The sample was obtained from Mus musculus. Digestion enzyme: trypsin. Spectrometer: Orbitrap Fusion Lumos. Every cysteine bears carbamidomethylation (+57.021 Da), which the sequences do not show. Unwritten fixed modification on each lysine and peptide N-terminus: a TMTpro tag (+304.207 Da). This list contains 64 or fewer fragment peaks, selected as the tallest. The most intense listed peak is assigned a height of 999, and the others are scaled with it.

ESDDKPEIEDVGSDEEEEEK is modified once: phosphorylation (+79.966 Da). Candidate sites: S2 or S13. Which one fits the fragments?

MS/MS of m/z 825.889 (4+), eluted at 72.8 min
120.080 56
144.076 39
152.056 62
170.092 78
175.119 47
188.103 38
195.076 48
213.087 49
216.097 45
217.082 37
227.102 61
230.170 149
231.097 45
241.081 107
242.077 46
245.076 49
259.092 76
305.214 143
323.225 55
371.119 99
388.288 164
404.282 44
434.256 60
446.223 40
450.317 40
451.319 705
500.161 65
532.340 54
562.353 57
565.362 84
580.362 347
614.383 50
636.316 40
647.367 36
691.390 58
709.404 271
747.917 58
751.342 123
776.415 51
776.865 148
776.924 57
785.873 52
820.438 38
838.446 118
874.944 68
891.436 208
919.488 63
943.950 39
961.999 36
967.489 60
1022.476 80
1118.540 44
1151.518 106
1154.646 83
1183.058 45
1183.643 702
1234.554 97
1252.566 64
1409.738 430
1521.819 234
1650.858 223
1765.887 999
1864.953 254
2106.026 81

S13 carries the modification: ESDDKPEIEDVGS(ph)DEEEEEK. b(4) at 751.342, b(5) at 1183.643 and b(7) at 1409.738 can be matched with the modification on S13, but not with it on S2.

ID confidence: 99%
Assigned peaks:
217.08 int. ED-28
227.10 int. PE
231.10 int. EE-28
241.08 int. EE-18
245.08 int. ED
259.09 int. EE
305.21 whole tag
434.26 b(1)
451.32 y(1)
562.35 y(2)-18
580.36 y(2)
636.32 b(3)
691.39 y(3)-18
709.40 y(3)
751.34 b(4)
820.44 y(4)-18
838.45 y(4)
874.94 b(10)-18^2
962.00 b(12)^2
967.49 y(5)
1118.54 b(15)-98^2
1183.06 b(16)-98^2
1183.64 b(5)
1409.74 b(7)